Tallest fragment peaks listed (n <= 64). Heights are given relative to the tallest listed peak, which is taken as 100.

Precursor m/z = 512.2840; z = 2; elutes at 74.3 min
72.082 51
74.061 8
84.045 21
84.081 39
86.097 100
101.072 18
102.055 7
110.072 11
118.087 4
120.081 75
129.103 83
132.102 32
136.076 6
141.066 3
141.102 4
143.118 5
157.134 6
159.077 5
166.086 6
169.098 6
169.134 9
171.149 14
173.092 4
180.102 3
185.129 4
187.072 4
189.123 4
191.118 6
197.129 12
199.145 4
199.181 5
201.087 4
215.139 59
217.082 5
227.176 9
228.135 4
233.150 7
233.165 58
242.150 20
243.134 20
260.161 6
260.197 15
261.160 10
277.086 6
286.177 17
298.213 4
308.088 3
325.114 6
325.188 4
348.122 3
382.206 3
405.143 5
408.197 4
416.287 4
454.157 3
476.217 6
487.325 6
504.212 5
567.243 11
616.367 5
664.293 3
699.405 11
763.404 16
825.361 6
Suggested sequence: FIM(+15.99)EAGVKL (99%)
Modifications: oxidation on M3; Chemical formula: C47H78N10O13S; Mass error: +6.2 ppm; Explained intensity: 53%; Cleavages seen: 6 of 8; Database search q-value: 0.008; Neutral mass: 1022.553 Da; Residues whose order the peaks leave open: F1-I2, G6-V7
Ions assigned: {"immonium L/I": 86.097, "immonium F": 120.081, "a2+": 233.165, "immonium V": 72.082, "immonium K-NH3": 84.081, "y1+": 132.102, "immonium E-H2O": 84.045, "y7+": 763.404, "y2+": 260.197, "y7-CH4SO+": 699.405, "b2+": 261.160, "immonium E": 102.055, "y5+": 487.325, "internal M(+15.99)E": 277.086, "internal M(+15.99)EAG": 405.143, "y6+": 616.367, "internal EA-CO": 173.092, "internal AGV": 228.135, "b3+": 408.197, "internal EA": 201.087, "y4+": 416.287, "internal M(+15.99)EA": 348.122, "y7++": 382.206}

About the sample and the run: The sample was prepared from Homo sapiens. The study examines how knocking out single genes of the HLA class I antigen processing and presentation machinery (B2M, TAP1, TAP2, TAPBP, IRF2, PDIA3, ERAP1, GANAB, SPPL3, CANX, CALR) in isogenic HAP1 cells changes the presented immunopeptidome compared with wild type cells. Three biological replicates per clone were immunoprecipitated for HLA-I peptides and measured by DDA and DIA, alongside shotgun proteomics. No protease step here; the peptides were measured undigested. The instrument was Q Exactive HF, and the fragmentation method was HCD.